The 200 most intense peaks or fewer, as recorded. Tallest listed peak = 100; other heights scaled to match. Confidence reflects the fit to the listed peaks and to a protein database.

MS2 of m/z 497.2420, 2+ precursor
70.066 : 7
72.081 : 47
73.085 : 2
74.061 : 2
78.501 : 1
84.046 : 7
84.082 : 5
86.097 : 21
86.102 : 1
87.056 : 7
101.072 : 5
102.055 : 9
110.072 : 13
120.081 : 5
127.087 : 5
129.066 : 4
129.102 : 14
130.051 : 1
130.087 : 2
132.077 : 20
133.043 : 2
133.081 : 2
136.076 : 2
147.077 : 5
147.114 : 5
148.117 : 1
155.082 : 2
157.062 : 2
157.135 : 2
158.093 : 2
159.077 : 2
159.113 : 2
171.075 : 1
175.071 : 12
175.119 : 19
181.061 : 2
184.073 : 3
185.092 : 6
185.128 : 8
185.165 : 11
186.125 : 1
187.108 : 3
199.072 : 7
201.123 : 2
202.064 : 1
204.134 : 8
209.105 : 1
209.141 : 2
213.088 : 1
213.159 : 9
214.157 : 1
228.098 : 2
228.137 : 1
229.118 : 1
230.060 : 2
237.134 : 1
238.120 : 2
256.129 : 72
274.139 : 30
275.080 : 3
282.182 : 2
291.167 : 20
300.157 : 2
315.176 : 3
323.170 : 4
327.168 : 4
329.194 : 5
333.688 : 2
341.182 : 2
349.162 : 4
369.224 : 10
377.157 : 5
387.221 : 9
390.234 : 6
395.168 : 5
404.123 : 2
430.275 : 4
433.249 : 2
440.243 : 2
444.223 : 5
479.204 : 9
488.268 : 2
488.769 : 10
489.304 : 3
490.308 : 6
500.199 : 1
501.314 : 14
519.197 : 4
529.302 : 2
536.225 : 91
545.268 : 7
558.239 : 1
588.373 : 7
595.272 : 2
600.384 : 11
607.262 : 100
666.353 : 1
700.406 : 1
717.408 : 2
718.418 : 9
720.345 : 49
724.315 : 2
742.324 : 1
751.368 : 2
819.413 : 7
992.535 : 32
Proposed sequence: SSVLAGGSC(+57.02)R
Confidence in the match: 0.99
Mods: carbamidomethylation on C9 | Theoretical neutral mass: 992.4709 Da | Bond coverage: 6 of 9 | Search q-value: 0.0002 | Measured neutral mass: 992.469 Da | Peptide ends: one end was not made by the enzyme | Order not fixed by the main ion series: G7-C9
Ion assignments:
ion	m/z
imm V	72.08
imm V isotope	73.09
imm L/I	86.10
internal-AG-CO	101.07
internal-AG	129.07
imm C(cam)	133.04
a2	147.08
b2-H2O	157.06
internal-LA-CO	157.14
y1-NH3	158.09
internal-SV-CO	159.11
b2	175.07
y1	175.12
internal-LA	185.13
internal-VL-CO	185.17
internal-SV	187.11
internal-VL	213.16
b3-H2O	256.13
b3	274.14
b4	387.22
y4	479.20
y5-NH3	519.20
y5	536.23
y6	607.26
y7	720.35
y8	819.41

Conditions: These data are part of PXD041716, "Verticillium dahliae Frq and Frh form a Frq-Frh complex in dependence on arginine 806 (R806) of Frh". Organism(s): Verticillium dahliae JR2. The digesting enzyme was trypsin. The mass spectrometer was Q Exactive HF. The software merged each recognised isotope cluster into one peak at charge 1.